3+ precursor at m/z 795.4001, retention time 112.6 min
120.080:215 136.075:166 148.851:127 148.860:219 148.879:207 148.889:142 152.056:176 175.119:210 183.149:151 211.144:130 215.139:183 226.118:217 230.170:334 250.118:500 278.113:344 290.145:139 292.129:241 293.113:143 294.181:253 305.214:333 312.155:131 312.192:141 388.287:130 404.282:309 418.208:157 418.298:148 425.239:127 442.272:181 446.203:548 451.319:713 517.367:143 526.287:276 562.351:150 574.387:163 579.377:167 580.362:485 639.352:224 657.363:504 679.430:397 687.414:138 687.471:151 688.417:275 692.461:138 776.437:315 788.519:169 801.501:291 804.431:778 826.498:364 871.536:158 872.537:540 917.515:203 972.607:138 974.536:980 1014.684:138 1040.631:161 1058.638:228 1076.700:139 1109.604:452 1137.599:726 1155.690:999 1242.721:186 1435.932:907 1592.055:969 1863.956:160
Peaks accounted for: y1 at 175.12, y6 at 687.41, y8 at 871.54, y10 at 1137.60
Putative peptide: [Acetyl]-SSPPAPGTAGPTSPS[Phospho]VALTNLALR (0.30); [Acetyl]-SS[Phospho]PPAPGTAGPTSPSVALTNLALR (0.10); [Acetyl]-SSPPAPGTAGPTS[Phospho]PSVALTNLALR (0.10)
The doubt is over which residue is modified.
Observed mass: 2383.178 Da

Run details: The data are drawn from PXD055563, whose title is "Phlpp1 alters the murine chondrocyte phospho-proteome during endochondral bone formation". Sample: Mus musculus. Experimental condition: material: chondrocytes; extract: phosphopeptide enriched (Fe-NTA); fraction: 07. The digestion used trypsin. Mass spectrometer: Orbitrap Fusion Lumos.